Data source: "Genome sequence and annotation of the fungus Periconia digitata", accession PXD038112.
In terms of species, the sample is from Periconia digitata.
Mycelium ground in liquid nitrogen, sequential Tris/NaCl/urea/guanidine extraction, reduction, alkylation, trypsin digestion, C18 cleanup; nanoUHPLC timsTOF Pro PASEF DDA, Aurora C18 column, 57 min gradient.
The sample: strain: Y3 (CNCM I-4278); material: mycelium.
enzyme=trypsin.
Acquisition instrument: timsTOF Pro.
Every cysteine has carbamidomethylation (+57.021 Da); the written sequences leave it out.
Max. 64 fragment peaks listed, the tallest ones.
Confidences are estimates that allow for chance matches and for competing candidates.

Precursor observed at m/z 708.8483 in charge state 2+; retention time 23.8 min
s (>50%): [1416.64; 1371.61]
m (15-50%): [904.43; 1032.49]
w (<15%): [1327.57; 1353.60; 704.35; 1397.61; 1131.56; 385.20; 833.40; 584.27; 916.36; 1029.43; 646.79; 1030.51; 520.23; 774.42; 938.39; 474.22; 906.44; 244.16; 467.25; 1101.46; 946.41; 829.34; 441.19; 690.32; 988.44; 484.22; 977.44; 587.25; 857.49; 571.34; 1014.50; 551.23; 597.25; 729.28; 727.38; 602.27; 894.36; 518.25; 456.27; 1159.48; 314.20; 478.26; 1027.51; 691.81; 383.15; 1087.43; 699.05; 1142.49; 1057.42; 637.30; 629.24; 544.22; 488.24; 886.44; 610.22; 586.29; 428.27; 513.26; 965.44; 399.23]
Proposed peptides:
1. ADVVQAELAETDR	99%
Molecular formula: C58H97N17O24
Bond coverage: 6 of 12
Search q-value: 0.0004
Stretches of unproven order: A1-V3, L8-A9, E10-R13
Labelled peaks: 904.43 is y8; 1032.49 is y9; 704.35 is y6; 1131.56 is y10; 385.20 is b4; 833.40 is y7; 520.23 is y4; 1014.50 is y9-18; 886.44 is y8-18; 513.26 is b5